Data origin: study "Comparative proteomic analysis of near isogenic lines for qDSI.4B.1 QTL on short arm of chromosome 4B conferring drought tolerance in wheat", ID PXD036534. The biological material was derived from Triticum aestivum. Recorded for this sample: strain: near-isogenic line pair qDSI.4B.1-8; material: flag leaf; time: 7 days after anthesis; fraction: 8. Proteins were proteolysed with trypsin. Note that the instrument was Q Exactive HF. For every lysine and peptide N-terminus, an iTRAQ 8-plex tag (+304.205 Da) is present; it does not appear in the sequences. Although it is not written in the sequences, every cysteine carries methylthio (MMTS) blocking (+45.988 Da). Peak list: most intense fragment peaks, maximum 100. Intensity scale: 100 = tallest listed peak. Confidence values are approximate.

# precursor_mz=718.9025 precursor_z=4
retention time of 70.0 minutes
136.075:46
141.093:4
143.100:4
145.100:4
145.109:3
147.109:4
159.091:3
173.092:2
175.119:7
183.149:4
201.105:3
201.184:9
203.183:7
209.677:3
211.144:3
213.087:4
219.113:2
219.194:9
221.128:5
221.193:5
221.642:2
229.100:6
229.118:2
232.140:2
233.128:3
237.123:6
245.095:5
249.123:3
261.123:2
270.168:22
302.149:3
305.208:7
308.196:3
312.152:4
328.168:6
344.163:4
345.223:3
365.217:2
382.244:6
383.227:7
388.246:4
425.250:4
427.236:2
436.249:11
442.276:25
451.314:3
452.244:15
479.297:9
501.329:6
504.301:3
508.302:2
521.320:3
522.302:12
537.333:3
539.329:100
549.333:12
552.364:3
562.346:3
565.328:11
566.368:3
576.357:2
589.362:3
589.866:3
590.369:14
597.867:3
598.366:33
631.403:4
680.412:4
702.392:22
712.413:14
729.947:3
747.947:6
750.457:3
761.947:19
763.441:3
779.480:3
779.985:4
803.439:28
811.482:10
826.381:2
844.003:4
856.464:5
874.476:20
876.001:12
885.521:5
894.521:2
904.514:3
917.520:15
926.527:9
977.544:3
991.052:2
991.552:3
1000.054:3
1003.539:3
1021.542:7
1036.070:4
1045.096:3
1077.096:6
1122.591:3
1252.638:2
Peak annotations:
- 175.119: y1 +R
- 232.140: y2 +G
- 345.223: y3 +L
- 442.276: y4 +P
- 221.642: y4 2+
- 539.329: y5 +P
- 270.168: y5 2+
- 702.392: y6 +Y
- 803.439: y7 +T
- 874.476: y8 +A
- 1021.542: y9 +F
- 1122.591: y10 +T
- 452.244: b1 +M(+15.99)
- 565.328: b2 +I
- 598.366: b5 2+ +PTK
- 712.413: b7 2+ +PM
- 761.947: b8 2+ +V
- 811.482: b9 2+ +V
- 876.001: b10 2+ +E
- 926.527: b11 2+ +T
- 1000.054: b12 2+ +F
- 425.250: y4-NH3
- 522.302: y5-NH3
- 856.464: y8-H2O
- 1003.539: y9-H2O
- 501.329: b2-CH4SO
- 589.362: b5-H2O 2+
- 917.520: b11-H2O 2+
- 991.052: b12-H2O 2+
- 991.552: b12-NH3 2+
- 1077.096: b14-H2O 2+
- 537.333: a2
- 173.092: internal AT
- 183.149: internal IP-CO
- 201.105: internal PM-CO
- 211.144: internal IP
- 219.113: internal FA
- 221.128: internal TF-CO
- 229.100: internal PM
- 229.118: internal VE
- 233.128: internal YP-CO
- 249.123: internal TF
- 261.123: internal YP
- 308.196: internal PPL
- 328.168: internal PMV
- 365.217: internal PPLG
- 427.236: internal PMVV
- 631.403: internal PTK
- 136.075: imm. Y
- 589.866: b5-H2O 2+ iso1
What it could be:
* M(+15.99)IPTKPMVVETFATYPPLGR (confidence 70%)
* MIPTKPM(+15.99)VVETFATYPPLGR (confidence 30%)
The site of the modification is ambiguous.